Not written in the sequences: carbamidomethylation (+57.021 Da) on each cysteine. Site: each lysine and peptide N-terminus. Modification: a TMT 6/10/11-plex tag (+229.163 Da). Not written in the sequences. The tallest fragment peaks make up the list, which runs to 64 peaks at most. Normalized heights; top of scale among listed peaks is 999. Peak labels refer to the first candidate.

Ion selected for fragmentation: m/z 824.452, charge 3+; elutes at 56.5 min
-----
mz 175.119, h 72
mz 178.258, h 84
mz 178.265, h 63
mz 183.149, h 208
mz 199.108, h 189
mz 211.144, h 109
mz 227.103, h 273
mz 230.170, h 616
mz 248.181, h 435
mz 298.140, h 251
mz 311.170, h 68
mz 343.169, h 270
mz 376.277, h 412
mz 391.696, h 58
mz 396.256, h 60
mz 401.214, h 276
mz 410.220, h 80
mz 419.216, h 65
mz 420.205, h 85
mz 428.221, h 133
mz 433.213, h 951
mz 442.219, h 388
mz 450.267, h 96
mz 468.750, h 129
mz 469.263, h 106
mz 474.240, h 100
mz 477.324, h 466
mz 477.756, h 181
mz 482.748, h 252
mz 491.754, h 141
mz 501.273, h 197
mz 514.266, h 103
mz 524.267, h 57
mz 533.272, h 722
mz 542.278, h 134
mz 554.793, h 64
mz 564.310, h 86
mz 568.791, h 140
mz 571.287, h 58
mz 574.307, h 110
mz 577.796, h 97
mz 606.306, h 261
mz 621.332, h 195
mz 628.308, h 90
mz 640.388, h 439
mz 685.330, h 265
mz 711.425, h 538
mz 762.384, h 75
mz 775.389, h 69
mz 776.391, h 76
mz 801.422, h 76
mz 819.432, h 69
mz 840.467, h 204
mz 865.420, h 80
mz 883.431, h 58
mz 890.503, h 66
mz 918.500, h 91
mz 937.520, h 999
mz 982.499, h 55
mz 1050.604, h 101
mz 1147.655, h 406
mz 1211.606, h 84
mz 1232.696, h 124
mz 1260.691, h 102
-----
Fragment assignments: 376.28: y1 +K, 477.32: y2 +T, 640.39: y3 +Y, 711.43: y4 +A, 840.47: y5 +E, 937.52: y6 +P, 469.26: y6(2+), 1050.60: y7 +L, 1147.66: y8 +P, 514.27: b2 +M[Oxidation]H, 571.29: b3 +G, 628.31: b4 +G, 685.33: b5 +G, 343.17: b5(2+), 391.70: b6(2+) +P, 883.43: b7 +T, 442.22: b7(2+), 982.50: b8 +V, 491.75: b8(2+), 542.28: b9(2+) +T, 577.80: b10(2+) +A, 1211.61: b11 +G, 606.31: b11(2+), 450.27: b2-CH4SO, 564.31: b4-CH4SO, 621.33: b5-CH4SO, 819.43: b7-CH4SO, 865.42: b7-H2O, 433.21: b7-H2O(2+), 918.50: b8-CH4SO, 482.75: b8-H2O(2+), 533.27: b9-H2O(2+), 568.79: b10-H2O(2+), 1260.69: b12-CH4SO, 183.15: int. LP-CO, 199.11: int. PT, 211.14: int. LP, 227.10: int. PE, 298.14: int. PEA, 230.17: tag ion
Match: M[Oxidation]HGGGPTVTAGLPLPEAYTK, very high, 99%
PTMs: oxidation on M1
Formula: C105[13C]8H181N25[15N]2O32S
Monoisotopic mass: 2470.3296 Da
Intensity explained: 79%
Backbone bonds with an ion: 18 of 19
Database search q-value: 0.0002
Observed mass: 2470.334 Da
Order not fixed by the main ion series: M1-H2

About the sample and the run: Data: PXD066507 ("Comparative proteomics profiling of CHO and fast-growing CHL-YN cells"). The sample under study is from Cricetulus griseus. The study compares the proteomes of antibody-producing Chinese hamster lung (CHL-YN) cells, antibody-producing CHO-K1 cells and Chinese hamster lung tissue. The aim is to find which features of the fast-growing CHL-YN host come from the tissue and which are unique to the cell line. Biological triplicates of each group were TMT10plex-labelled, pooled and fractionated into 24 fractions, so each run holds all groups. Sample conditions: tmt channels: CHO-K1-IgG cells, CHL-YN-IgG cells, lung tissue (triplicates); fraction: 12. Proteins were subjected to digestion with trypsin. The mass spectrometer used was Orbitrap Fusion Lumos, with HCD as the fragmentation method.